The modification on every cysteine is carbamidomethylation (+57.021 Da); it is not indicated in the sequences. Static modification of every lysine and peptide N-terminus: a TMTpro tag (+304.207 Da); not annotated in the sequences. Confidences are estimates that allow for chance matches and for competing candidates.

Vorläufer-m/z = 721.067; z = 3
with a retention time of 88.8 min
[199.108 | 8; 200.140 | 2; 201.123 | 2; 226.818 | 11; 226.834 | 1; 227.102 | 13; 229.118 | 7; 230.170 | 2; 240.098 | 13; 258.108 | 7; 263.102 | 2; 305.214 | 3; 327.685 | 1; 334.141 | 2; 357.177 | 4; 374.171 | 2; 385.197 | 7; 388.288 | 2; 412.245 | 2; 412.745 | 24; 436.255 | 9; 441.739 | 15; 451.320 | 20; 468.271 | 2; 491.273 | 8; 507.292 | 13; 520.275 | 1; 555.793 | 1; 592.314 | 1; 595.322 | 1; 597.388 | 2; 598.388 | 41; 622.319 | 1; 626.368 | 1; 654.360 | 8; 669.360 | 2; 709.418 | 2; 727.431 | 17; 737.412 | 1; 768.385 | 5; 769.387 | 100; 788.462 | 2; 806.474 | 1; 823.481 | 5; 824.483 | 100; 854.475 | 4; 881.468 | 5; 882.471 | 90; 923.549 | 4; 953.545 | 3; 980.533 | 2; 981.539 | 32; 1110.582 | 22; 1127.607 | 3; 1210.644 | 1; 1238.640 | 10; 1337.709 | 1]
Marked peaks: 451.320 y1, 598.388 y2, 727.431 y3, 824.483 y4, 412.745 y4++, 923.549 y5, 436.255 b1, 507.292 b2, 654.360 b3, 769.387 b4, 882.471 b5, 981.539 b6, 1110.582 b7, 1238.640 b8, 1337.709 b9, 709.418 y3-H2O, 806.474 y4-H2O, 854.475 y12-H2O++, 626.368 a3, 953.545 a6, 1210.644 a8, 199.108 int PE-CO, 201.123 int DL-CO, 227.102 int PE, 229.118 int DL, 240.098 int EQ-H2O, 258.108 int EQ, 263.102 int FD, 334.141 int AFD, 357.177 int VEQ, 374.171 int PEF, 305.214 whole tag
Interpretation: MAFDLVEQVPEFK
Certainty: near certain
Modified residues: only the fixed ones
Chemical formula: C88[13C]14H159N17[15N]4O27S
Organism: Bdellovibrio bacteriovorus
Observed mass: 2160.179 Da

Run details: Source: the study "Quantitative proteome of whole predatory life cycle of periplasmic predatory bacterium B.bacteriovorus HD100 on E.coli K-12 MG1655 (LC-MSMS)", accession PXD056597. Sample source (organism): Bdellovibrio bacteriovorus HD100. Sample details: strain: HD100 and K-12 MG1655; material: cell pellet; genotype: wild type; medium: Ca/HEPES buffer. Enzyme used for proteolysis: trypsin. The peptides were measured on Orbitrap Fusion Lumos.